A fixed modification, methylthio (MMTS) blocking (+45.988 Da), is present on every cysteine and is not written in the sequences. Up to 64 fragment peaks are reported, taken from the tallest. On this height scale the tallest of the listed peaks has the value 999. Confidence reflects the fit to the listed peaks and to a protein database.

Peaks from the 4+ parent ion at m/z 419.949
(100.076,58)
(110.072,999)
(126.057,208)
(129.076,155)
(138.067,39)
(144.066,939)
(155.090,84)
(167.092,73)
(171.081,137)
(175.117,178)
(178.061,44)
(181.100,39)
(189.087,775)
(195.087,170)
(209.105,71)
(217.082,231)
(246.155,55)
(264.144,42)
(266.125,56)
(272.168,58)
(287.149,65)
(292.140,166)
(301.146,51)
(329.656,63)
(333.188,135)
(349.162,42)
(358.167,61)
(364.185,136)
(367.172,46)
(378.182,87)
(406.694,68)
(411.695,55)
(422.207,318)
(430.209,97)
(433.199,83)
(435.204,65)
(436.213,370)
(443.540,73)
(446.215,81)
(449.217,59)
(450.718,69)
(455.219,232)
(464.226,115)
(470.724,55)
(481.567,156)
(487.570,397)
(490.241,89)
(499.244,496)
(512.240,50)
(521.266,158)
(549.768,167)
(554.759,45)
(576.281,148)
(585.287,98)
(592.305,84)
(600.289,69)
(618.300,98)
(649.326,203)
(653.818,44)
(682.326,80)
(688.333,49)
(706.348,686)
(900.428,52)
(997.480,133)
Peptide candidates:
- DTPGHATPGHGGATSSAR | 99%
Modifications: none
Explained intensity: 68%
Bond coverage: 15 of 17
From protein: Splicing factor 3B subunit 1 (SF3B1, E1C2C3)
Protein positions: 269-286
Taxon: Gallus gallus
Measured neutral mass: 1675.767 Da
Order taken from the database: D1-T2, T14-S15
Peak labels:
(100.076,58) (?)
(110.072,999) (Imm-H)
(126.057,208) (?)
(129.076,155) (?)
(138.067,39) (?)
(144.066,939) (?)
(155.090,84) (?)
(167.092,73) (int. GH-CO)
(171.081,137) (?)
(175.117,178) (y1)
(178.061,44) (?)
(181.100,39) (?)
(189.087,775) (a2)
(195.087,170) (int. GH)
(209.105,71) (int. HA)
(217.082,231) (b2)
(246.155,55) (y2)
(264.144,42) (?)
(266.125,56) (int. GHA)
(272.168,58) (?)
(287.149,65) (?)
(292.140,166) (int. PGH)
(301.146,51) (?)
(329.656,63) (?)
(333.188,135) (y3)
(349.162,42) (int. PGHG)
(358.167,61) (?)
(364.185,136) (?)
(367.172,46) (int. GHAT)
(378.182,87) (?)
(406.694,68) (?)
(411.695,55) (?)
(422.207,318) (y9++)
(430.209,97) (?)
(433.199,83) (?)
(435.204,65) (?)
(436.213,370) (y14+++)
(443.540,73) (?)
(446.215,81) (?)
(449.217,59) (?)
(450.718,69) (y10++)
(455.219,232) (y15+++)
(464.226,115) (int. PGHAT)
(470.724,55) (?)
(481.567,156) (?)
(487.570,397) (y16+++)
(490.241,89) (y11-H2O++)
(499.244,496) (y11++)
(512.240,50) (?)
(521.266,158) (y5)
(549.768,167) (y12++)
(554.759,45) (?)
(576.281,148) (y13-H2O++)
(585.287,98) (y13++)
(592.305,84) (y6)
(600.289,69) (?)
(618.300,98) (?)
(649.326,203) (y7)
(653.818,44) (y14++)
(682.326,80) (y15++)
(688.333,49) (y8-H2O)
(706.348,686) (y8)
(900.428,52) (y10)
(997.480,133) (y11)

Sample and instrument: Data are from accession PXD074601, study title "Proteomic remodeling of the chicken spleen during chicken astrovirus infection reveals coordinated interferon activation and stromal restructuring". Sample: Gallus gallus. Recorded for this sample: strain: specific-pathogen-free White Leghorn; material: spleen; time: 4 days post-infection. The peptides come from proteins digested with trypsin. Acquisition was done on Q Exactive.